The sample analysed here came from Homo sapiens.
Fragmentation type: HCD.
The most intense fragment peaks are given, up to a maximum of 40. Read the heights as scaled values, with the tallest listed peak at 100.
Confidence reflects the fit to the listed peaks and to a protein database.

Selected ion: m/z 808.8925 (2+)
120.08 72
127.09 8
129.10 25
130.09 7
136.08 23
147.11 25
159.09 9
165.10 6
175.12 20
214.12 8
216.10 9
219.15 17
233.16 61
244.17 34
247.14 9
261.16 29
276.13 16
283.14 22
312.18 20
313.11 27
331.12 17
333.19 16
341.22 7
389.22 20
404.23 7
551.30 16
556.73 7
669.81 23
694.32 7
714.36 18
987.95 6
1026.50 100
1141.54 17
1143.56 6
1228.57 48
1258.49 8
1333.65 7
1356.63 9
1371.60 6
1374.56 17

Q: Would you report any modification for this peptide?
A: No modification to report.

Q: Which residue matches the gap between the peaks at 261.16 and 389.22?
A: Observed difference: 128.06. Matching residue: glutamine (Q). Residue mass: 128.06.

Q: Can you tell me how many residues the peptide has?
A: Its length is 14 residues.

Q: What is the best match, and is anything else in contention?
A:
#1 LFQSDPSGAYFAWK	0.99

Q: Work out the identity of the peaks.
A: y9 (1026.50), imm F (120.08), a2 (233.16), y11 (1228.57), b2 (261.16), QSD-H2O internal (313.11), y1-H2O (129.10), y1 (147.11), y12-H2O(2+) (669.81), imm Y (136.08), b3 (389.22), y5 (714.36), QSD internal (331.12), y10 (1141.54), y4 (551.30), y2 (333.19), FQ internal (276.13), QS internal (216.10), imm W (159.09), y12 (1356.63), y1-NH3 (130.09), y3 (404.23)

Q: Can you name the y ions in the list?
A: y1, y2, y3, y4, y5, y9, y10, y11 and y12.

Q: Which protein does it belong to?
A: Proteasome subunit alpha type-2 (PSMA2, P25787), residues 146 to 159.

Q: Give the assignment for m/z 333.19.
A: m/z 333.19 represents y2, namely the last 2 residues (WK), charge 1+.

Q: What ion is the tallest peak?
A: At m/z 1026.50: y9, corresponding to the last 9 residues (PSGAYFAWK), charge 1+.